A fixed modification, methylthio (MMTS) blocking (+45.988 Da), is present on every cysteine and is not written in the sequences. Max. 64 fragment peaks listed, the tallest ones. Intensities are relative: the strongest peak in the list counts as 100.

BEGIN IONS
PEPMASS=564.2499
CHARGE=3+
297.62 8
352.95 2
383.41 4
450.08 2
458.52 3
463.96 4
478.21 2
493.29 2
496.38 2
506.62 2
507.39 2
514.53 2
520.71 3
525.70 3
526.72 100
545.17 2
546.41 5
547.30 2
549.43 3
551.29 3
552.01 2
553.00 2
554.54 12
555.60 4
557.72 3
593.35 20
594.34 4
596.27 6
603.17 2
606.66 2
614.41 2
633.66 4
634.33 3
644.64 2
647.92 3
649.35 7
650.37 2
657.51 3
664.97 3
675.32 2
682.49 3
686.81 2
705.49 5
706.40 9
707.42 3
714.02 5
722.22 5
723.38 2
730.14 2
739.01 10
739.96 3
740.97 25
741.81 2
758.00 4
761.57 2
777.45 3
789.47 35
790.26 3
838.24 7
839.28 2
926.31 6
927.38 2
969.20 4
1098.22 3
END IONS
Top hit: IPADCEYMEPIHAR, probability 0.99
Mods: only the fixed ones; Formula: C72H111N19O22S3; Mass error: -2.0 ppm; Explained intensity: 54%; Bonds covered: 7 of 13; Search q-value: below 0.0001; Source protein: PDZ domain-containing protein (BEMITA_LOCUS6348, A0A9P0A9Y2); Protein's organism: Bemisia tabaci; Residues the ladder does not order: A3-E6, I11-R14
Peaks accounted for:
496.38  y4
526.72  y13^3
593.35  y5
594.34  y5 iso1
675.32  b6
722.22  y6
740.97  y12^2
789.47  y13^2
838.24  b7
839.28  b7 iso1
969.20  b8
1098.22  b9

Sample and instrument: Taxonomy: Bemisia tabaci. The sample: material: whole adult insects; medium: cotton seedlings. The proteins underwent trypsin digestion. Instrument | LTQ Orbitrap Velos. Low-resolution MS/MS; allow 0.5 m/z on fragment masses.